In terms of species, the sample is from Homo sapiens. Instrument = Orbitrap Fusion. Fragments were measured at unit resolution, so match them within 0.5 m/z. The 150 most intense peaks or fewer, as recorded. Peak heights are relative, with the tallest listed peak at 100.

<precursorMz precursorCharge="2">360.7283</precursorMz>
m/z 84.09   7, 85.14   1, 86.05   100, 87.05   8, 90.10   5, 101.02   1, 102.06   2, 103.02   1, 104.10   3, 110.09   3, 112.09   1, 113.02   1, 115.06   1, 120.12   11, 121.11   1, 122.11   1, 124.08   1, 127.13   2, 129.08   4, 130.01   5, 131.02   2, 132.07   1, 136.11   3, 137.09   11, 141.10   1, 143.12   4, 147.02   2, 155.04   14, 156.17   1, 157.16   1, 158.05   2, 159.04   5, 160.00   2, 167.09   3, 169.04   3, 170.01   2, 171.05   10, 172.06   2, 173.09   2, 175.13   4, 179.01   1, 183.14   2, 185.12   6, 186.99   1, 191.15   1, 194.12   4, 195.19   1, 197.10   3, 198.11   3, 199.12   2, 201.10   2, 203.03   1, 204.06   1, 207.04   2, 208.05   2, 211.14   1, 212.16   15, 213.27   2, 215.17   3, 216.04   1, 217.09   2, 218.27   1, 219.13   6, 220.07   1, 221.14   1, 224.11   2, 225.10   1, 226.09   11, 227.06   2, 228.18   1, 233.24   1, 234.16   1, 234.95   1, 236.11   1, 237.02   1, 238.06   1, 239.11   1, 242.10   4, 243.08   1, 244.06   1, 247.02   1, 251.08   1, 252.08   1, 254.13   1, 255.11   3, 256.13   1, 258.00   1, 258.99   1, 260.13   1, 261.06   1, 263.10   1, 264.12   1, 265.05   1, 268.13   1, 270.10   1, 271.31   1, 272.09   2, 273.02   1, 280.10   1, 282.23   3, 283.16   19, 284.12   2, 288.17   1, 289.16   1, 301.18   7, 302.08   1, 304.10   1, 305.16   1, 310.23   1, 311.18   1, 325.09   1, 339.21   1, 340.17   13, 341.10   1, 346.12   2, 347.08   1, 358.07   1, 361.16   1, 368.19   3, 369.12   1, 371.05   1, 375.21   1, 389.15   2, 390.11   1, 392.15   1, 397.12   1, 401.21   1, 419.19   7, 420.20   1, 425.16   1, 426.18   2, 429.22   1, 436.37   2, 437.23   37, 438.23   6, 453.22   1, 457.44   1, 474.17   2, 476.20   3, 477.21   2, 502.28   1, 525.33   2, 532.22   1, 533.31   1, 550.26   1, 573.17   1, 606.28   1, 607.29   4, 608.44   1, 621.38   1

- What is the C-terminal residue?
  K, that is, lysine.

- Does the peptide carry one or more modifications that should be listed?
  Yes, this peptide carries a heavy SILAC label on K8.

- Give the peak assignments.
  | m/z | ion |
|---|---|
| 155.04 | y1 +K[+8.0142] |
| 212.16 | y2 +G |
| 283.16 | y3 +A |
| 340.17 | y4 +G |
| 437.23 | y5 +P |
| 607.29 | y7 +GL |
| 171.05 | b2 +IG |
| 137.09 | y1-H2O |
| 194.12 | y2-H2O |
| 143.12 | a2 |
| 608.44 | y7+i |

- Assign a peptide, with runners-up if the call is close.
  IGLPGAGK[+8.0142]
Assignment confidence: 0.99
Runners-up: none found

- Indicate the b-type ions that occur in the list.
  b2.

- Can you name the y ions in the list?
  y1, y2, y3, y4, y5 and y7.